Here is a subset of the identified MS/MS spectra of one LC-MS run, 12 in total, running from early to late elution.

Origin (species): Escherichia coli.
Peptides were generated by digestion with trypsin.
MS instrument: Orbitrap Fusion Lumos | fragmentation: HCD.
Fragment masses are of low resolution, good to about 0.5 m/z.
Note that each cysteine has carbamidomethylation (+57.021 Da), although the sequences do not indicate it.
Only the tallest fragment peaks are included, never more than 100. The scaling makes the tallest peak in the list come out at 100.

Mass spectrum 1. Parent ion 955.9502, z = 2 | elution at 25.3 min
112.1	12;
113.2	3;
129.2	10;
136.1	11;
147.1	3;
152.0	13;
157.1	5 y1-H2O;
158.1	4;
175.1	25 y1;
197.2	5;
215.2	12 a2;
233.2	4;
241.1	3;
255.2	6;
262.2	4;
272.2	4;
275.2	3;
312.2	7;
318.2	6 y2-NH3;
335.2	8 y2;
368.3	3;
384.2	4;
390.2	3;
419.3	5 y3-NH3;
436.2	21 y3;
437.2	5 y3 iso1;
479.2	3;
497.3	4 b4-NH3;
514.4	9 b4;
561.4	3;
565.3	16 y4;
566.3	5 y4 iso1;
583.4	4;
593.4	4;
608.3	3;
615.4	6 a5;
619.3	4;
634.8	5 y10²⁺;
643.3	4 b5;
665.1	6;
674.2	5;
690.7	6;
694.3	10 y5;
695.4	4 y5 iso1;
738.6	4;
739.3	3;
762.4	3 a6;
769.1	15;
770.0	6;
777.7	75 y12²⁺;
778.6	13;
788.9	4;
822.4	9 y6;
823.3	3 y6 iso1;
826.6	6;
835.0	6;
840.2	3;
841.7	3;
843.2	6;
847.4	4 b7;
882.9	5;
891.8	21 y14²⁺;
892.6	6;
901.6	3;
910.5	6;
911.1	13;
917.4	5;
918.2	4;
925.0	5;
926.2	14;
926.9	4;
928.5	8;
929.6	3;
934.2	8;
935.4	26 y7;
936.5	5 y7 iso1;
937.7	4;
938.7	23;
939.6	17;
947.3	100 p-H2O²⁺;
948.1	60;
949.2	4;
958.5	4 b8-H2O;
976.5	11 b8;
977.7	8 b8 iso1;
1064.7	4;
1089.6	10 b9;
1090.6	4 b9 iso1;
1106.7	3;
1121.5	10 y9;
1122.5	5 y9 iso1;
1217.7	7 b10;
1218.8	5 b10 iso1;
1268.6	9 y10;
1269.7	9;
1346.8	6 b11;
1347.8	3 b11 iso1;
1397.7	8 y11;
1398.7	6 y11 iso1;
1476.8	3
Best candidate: ELDREFGELKEETCR
ID confidence: 99%
Precursor mass error: +1.0 ppm | Intensity explained: 54% | Bonds covered: 13 of 14 | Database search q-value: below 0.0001

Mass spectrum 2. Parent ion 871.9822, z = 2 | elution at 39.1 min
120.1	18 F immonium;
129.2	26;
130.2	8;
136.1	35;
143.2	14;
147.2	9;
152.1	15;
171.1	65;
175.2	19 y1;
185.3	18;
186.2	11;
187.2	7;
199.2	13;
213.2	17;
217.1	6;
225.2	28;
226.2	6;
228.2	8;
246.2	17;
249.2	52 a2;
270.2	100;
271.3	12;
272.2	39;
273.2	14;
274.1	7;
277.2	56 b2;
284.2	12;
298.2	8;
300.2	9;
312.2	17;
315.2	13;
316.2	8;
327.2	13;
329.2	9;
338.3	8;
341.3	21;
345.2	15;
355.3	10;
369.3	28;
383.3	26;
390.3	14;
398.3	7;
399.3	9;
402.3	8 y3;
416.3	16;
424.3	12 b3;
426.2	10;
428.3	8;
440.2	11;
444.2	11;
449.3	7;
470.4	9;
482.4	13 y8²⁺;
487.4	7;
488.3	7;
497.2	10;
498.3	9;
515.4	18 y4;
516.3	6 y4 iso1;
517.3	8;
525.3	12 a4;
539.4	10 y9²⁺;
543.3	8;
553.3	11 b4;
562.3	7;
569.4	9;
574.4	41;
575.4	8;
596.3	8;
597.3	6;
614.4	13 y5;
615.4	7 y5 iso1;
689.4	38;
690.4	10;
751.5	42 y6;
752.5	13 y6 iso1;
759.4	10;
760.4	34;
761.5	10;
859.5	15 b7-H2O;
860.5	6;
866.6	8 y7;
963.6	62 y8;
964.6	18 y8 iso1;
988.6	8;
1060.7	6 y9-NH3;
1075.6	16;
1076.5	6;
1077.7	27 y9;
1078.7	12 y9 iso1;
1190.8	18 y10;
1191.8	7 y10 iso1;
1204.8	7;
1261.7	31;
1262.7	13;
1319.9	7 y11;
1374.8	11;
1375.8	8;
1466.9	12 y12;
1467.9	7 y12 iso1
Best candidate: YIFELNPDHVLVKR
ID confidence: 98%
Precursor mass error: -1.0 ppm | Intensity explained: 31% | Bonds covered: 11 of 13 | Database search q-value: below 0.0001

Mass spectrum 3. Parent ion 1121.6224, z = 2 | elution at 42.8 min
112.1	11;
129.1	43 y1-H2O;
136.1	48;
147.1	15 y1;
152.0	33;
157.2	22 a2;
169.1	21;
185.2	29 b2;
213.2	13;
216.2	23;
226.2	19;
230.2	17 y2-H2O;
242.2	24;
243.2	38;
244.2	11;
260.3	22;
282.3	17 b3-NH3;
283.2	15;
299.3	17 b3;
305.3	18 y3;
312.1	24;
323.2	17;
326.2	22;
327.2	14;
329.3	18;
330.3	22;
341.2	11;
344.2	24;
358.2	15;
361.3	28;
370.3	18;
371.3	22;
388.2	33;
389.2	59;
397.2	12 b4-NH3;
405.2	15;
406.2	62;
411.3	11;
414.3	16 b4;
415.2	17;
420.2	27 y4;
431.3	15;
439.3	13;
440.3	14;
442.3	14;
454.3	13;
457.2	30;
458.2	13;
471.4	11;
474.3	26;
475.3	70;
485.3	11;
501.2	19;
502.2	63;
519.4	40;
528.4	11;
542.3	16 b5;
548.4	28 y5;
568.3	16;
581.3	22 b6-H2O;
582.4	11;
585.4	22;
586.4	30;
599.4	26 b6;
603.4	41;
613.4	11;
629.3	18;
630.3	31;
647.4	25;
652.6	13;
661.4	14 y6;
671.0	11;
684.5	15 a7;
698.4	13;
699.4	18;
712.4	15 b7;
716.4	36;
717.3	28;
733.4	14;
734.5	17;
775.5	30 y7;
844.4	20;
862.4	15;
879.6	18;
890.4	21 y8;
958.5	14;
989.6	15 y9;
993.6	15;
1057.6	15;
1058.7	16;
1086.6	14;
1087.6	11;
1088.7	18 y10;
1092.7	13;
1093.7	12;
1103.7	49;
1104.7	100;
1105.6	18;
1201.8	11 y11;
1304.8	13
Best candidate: ALNDKGITDILVVDNLKDGTK
ID confidence: 90%
Precursor mass error: +3.8 ppm | Intensity explained: 21% | Bonds covered: 16 of 20 | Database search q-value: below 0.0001

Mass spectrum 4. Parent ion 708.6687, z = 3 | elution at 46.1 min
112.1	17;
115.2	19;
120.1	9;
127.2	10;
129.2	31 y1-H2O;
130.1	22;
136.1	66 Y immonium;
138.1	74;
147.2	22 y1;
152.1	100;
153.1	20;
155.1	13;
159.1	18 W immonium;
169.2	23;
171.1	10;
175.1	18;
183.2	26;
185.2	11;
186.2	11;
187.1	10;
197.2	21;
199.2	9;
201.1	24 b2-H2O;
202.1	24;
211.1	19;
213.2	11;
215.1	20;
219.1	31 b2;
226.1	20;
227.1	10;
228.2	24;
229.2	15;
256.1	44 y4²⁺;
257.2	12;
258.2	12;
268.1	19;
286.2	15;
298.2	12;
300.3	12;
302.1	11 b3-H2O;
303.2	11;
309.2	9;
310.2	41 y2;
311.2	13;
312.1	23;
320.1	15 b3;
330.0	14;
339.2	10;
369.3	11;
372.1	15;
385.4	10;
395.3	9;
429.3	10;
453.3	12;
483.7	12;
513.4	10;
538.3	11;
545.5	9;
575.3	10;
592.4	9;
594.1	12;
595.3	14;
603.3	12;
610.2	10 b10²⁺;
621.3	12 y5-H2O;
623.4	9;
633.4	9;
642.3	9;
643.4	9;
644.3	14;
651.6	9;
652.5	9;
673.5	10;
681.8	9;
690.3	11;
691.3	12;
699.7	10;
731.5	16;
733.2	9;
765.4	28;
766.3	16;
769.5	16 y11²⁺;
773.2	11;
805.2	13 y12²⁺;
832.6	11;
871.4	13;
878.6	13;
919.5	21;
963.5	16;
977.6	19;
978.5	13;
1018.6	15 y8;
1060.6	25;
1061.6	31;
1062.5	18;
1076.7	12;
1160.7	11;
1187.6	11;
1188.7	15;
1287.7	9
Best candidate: AM[Oxidation]TPVAWWM[Oxidation]LHEETVYK
ID confidence: 98%
Precursor mass error: -0.6 ppm | Intensity explained: 22% | Bonds covered: 9 of 16 | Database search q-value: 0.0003

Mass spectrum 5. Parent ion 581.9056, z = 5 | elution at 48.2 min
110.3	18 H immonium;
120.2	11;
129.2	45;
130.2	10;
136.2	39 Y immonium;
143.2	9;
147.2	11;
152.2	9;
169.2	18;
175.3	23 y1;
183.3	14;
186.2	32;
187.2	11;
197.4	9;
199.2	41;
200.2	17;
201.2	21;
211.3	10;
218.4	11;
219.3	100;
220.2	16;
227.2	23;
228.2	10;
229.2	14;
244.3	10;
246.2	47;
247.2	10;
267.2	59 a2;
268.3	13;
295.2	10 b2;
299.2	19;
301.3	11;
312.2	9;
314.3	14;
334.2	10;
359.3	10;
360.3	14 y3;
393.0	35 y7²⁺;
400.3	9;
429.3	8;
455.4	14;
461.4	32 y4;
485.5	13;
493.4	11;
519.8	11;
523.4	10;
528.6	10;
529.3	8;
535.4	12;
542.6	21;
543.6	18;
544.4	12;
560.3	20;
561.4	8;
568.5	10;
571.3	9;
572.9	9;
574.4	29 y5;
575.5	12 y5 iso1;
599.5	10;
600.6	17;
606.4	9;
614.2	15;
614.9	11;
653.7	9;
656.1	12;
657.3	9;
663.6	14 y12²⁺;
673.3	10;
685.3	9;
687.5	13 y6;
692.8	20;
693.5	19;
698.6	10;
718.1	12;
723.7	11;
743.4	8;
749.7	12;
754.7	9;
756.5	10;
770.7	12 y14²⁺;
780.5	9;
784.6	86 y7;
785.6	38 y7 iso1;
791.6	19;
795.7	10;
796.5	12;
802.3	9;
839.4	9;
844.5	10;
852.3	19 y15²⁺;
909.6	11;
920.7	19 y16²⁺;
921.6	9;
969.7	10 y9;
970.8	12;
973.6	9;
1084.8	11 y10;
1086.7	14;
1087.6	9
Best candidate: YMPESMDIVHYVDKLDGKPLLTGKR
ID confidence: 99%
Precursor mass error: +1.3 ppm | Intensity explained: 30% | Bonds covered: 13 of 24 | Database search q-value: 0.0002

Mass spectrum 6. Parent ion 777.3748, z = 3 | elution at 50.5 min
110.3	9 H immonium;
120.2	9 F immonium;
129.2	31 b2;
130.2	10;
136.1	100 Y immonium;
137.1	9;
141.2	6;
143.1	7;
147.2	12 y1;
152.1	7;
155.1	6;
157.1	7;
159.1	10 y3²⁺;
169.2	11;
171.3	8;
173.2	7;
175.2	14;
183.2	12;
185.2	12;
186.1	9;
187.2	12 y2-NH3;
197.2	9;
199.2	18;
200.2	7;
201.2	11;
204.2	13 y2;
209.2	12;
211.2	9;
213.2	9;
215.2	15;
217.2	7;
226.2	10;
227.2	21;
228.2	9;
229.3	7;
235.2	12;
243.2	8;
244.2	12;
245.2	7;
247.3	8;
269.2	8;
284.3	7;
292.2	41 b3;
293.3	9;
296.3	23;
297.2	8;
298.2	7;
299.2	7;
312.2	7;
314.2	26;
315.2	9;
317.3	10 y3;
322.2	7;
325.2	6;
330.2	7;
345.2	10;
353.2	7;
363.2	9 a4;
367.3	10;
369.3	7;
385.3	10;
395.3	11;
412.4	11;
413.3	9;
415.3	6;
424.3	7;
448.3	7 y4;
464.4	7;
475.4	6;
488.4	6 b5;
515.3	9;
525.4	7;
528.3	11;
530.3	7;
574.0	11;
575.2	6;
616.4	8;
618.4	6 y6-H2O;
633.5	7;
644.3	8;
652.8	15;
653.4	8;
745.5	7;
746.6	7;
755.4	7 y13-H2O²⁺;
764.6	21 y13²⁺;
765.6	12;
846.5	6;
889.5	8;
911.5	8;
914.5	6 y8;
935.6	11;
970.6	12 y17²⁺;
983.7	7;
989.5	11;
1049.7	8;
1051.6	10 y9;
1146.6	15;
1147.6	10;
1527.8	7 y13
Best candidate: AGYVPESVPLEHHMFGMMLGK
ID confidence: 99%
Precursor mass error: -1.4 ppm | Intensity explained: 31% | Bonds covered: 11 of 20 | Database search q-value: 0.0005

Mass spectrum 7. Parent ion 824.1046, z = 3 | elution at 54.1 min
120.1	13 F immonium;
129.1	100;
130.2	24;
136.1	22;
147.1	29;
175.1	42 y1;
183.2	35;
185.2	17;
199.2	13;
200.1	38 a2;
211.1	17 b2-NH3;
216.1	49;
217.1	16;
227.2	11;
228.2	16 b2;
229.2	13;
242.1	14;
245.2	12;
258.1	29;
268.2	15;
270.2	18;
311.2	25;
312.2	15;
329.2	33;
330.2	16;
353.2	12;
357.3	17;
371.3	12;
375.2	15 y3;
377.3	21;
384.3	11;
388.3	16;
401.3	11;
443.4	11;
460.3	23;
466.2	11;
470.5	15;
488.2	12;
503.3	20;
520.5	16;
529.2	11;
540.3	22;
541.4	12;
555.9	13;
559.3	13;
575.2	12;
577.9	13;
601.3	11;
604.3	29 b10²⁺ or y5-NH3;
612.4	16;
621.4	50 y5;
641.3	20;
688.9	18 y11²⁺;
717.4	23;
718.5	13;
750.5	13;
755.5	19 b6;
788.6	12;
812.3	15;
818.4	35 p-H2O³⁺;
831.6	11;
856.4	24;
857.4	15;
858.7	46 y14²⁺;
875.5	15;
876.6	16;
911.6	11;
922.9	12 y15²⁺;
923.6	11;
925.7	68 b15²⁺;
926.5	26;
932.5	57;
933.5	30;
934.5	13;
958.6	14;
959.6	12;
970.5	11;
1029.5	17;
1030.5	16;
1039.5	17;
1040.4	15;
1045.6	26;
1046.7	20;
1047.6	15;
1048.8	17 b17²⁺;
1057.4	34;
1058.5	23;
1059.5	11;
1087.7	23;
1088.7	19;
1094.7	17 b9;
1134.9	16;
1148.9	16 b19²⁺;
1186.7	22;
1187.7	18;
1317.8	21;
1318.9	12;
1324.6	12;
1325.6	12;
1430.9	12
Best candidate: NLLREEPLEILREEDFVAER
ID confidence: 90%
Precursor mass error: +2.3 ppm | Intensity explained: 23% | Bonds covered: 7 of 19 | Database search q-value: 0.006

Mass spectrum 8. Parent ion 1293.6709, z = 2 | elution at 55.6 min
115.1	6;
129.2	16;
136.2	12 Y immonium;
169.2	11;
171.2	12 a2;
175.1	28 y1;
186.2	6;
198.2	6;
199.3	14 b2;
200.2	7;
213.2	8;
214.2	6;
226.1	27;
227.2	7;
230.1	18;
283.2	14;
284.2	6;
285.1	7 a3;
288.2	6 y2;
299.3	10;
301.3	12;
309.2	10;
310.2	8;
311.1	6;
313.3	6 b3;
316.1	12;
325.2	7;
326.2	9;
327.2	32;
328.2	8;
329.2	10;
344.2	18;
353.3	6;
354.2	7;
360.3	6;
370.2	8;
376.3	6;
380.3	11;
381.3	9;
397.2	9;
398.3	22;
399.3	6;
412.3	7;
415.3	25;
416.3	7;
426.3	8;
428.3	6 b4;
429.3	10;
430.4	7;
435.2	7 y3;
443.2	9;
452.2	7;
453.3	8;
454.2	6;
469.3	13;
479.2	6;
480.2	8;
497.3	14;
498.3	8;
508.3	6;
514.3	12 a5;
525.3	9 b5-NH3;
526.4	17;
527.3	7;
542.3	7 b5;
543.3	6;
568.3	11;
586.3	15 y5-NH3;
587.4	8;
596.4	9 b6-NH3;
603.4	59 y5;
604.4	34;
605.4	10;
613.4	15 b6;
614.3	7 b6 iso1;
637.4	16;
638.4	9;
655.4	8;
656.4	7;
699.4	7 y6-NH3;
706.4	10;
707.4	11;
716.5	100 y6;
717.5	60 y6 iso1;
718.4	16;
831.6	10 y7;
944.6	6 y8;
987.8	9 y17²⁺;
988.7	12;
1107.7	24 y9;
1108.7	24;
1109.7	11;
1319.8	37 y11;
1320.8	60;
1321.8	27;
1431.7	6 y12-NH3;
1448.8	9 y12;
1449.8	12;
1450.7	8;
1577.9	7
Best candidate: VVNDNAPQTAKEPDYLDIPAFLR
ID confidence: 99%
Precursor mass error: +5.7 ppm | Intensity explained: 37% | Bonds covered: 15 of 22 | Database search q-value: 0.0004

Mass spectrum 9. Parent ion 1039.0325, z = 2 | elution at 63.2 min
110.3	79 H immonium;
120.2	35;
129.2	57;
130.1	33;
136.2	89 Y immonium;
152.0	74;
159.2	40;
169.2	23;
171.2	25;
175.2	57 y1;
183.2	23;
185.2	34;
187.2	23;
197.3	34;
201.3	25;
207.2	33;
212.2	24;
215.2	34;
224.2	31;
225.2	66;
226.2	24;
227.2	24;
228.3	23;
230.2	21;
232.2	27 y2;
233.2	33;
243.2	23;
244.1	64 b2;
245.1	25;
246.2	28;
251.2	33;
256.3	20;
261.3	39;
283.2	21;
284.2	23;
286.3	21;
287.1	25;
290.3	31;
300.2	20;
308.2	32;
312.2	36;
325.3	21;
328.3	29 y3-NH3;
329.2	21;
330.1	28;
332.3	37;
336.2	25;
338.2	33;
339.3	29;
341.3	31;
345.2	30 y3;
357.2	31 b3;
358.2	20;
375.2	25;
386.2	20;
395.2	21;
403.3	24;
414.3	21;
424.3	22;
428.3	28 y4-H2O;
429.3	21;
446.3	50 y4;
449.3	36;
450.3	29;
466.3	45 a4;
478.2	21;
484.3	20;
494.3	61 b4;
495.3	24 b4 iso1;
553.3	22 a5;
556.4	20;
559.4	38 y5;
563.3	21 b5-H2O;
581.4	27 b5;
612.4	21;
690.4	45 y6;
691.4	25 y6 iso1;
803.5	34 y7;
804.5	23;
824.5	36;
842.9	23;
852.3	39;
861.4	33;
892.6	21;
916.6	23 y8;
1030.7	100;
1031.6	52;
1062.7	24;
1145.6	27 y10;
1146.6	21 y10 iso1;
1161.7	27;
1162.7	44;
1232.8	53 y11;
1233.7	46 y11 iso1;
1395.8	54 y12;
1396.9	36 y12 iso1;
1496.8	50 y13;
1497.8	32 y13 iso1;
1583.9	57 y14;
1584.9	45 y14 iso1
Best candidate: WGIHSTYSDNLLMLTLGR
ID confidence: 99%
Precursor mass error: +2.0 ppm | Intensity explained: 38% | Bonds covered: 15 of 17 | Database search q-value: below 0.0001

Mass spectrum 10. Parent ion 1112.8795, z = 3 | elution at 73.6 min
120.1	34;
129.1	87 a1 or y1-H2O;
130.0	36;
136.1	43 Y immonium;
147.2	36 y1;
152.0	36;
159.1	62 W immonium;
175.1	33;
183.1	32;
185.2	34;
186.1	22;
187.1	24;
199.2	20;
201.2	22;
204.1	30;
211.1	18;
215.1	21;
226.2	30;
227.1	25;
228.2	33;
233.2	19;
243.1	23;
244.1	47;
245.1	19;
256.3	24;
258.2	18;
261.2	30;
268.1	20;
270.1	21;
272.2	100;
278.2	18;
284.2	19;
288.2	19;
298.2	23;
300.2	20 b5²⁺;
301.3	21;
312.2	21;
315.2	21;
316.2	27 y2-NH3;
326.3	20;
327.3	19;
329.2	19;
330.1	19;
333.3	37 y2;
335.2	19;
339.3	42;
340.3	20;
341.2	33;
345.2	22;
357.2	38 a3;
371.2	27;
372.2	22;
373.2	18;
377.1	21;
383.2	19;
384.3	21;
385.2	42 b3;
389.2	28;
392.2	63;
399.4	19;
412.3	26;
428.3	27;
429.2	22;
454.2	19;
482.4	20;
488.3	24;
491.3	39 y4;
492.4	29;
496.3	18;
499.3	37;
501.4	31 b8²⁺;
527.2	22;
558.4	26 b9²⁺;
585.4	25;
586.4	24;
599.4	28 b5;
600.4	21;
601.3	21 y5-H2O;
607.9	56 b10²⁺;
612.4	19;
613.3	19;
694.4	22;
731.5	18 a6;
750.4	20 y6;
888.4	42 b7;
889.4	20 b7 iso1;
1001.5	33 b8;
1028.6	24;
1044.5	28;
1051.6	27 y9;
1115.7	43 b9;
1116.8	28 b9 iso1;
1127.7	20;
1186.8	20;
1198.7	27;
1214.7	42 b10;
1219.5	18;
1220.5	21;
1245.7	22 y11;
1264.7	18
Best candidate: RLDTLCELNVMEQVYNLGHSTIMQSAWK
ID confidence: 99%
Precursor mass error: +2.0 ppm | Intensity explained: 32% | Bonds covered: 12 of 27 | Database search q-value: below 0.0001

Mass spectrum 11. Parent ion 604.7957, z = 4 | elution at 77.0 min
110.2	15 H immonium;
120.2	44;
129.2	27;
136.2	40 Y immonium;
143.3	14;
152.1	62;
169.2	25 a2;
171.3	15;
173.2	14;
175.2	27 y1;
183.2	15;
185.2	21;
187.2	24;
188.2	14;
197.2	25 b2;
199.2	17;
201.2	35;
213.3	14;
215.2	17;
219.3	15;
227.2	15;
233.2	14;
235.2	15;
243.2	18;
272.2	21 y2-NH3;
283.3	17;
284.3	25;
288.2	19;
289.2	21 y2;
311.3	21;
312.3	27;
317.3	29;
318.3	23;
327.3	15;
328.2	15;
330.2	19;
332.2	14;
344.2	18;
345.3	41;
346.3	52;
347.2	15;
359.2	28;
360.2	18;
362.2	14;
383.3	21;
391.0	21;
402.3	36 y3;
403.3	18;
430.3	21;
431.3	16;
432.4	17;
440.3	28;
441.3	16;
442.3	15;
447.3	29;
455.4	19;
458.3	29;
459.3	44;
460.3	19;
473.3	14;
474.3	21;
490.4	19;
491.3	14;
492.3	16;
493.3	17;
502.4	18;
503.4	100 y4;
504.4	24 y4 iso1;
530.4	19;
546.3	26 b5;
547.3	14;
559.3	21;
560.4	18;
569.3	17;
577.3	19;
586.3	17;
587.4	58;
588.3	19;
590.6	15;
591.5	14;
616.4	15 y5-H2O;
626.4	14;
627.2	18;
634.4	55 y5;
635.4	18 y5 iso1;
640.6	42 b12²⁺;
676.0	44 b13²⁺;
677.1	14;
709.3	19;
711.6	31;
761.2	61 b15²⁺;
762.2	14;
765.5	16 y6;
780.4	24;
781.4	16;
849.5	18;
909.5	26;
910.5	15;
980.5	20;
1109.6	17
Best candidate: VPAYDPEAVAEHAIGMMMTLNR
ID confidence: 90%
Precursor mass error: +6.3 ppm | Intensity explained: 26% | Bonds covered: 11 of 21 | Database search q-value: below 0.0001

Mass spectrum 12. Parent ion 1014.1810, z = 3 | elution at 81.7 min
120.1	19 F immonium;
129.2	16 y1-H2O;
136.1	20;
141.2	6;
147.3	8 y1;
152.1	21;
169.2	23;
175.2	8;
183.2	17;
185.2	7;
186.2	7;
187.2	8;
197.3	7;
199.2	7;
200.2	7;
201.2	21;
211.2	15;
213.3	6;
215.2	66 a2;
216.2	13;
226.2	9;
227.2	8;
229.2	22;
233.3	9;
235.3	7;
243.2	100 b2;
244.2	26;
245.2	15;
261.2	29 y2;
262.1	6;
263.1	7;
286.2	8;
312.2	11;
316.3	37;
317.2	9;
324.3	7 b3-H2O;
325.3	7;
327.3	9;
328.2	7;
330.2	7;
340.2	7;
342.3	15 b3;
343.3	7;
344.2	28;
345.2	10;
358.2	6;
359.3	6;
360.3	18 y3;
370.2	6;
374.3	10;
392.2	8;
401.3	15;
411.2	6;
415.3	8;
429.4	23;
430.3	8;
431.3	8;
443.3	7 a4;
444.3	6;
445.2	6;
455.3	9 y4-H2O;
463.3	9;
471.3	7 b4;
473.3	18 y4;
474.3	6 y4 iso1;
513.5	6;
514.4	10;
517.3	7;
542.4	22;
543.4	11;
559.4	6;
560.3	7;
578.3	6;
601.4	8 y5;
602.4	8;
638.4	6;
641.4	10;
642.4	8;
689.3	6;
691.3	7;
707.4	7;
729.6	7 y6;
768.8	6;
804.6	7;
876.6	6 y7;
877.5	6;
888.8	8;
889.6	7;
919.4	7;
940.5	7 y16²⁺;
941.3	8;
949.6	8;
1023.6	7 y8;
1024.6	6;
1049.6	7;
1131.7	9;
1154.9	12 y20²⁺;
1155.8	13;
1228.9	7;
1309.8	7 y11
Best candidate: IEVEDFPAFILVDDKGNDFFQQIVNK
ID confidence: 99%
Precursor mass error: -0.6 ppm | Intensity explained: 32% | Bonds covered: 14 of 25 | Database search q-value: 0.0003